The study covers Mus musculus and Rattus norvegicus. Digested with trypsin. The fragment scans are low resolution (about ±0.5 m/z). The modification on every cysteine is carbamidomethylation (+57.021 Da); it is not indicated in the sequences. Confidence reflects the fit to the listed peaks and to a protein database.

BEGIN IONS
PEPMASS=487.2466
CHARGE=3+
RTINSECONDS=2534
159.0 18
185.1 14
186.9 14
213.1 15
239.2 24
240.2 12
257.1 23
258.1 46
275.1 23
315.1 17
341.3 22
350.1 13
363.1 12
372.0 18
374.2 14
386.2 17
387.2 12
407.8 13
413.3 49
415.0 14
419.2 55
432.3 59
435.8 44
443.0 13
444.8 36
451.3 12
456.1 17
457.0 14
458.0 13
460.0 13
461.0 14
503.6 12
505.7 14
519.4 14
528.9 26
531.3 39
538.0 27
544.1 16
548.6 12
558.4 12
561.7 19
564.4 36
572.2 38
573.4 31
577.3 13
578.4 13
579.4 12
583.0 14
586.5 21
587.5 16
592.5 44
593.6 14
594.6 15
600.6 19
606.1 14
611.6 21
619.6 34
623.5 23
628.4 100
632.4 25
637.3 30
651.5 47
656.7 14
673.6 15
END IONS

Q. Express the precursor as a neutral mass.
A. First m/z − 1.00728, then × 3: 1458.718 Da.

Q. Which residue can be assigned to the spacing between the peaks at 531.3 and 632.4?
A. Difference 101.1, in line with threonine (T) (residue mass 101.0).

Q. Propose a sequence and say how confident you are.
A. SVQAWQQTVEQR - 0.95

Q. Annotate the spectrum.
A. y3 at 432.3; y4 at 531.3; y5 at 632.4; y7 2+ at 444.8; y8 2+ at 538.0; y10 2+ at 637.3; b3 at 315.1; b4 at 386.2; b5 at 572.2

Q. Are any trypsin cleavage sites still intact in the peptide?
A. It has none.

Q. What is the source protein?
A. Centrosomal protein of 97 kDa (Cep97, Q9CZ62, Mus musculus), residues 626 to 637; number of other genes with the same peptide: 1.

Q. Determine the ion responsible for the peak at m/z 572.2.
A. Assignment for m/z 572.2: b5, i.e. the first 5 residues (SVQAW), charge 1+.